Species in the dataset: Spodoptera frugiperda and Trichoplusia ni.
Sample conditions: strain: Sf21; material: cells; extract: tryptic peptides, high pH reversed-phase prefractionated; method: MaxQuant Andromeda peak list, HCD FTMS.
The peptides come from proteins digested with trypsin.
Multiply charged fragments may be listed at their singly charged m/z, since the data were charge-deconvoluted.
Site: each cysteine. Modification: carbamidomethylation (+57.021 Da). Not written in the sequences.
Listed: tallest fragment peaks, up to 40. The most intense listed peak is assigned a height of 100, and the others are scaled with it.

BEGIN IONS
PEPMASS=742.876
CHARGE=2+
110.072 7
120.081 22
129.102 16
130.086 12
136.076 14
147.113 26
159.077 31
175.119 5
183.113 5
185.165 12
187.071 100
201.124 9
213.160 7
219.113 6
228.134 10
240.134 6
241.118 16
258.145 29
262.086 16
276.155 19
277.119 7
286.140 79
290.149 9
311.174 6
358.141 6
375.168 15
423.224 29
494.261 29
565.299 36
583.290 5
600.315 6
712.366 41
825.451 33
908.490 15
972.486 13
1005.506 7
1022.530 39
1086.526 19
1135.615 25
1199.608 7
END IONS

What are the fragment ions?
- 187.071: b2
- 286.140: b3
- 712.366: y6
- 1022.530: y9-CH4SO
- 565.299: y5
- 825.451: y7
- 159.077: a2
- 423.224: y3
- 494.261: y4
- 258.145: a3
- 147.113: y1
- 1135.615: y10-CH4SO
- 120.081: imm(F)
- 1086.526: y9
- 276.155: y2
- 262.086: int(NM(ox))
- 129.102: y1-H2O
- 908.490: y8-CH4SO
- 375.168: int(LNM(ox))
- 972.486: y8
- 185.165: int(VL-CO)
- 130.086: y1-NH3
- 228.134: int(LN)
- 290.149: int(FAA)
- 213.160: int(VL)
- 277.119: int(FE)
- 1199.608: y10
- 219.113: int(FA)
- 600.315: y10²⁺

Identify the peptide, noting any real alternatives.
{"DAVLNM(ox)LFAAFEK": "firm, 99%"}

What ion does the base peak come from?
At m/z 187.071 the ion is b2, which denotes the first 2 residues (DA), charge 1+.

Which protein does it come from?
General transcription factor IIF subunit 2 (LOC118273001, A0A9R0D9X4, Spodoptera frugiperda), residues 191 to 203.

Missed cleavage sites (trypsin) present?
None present.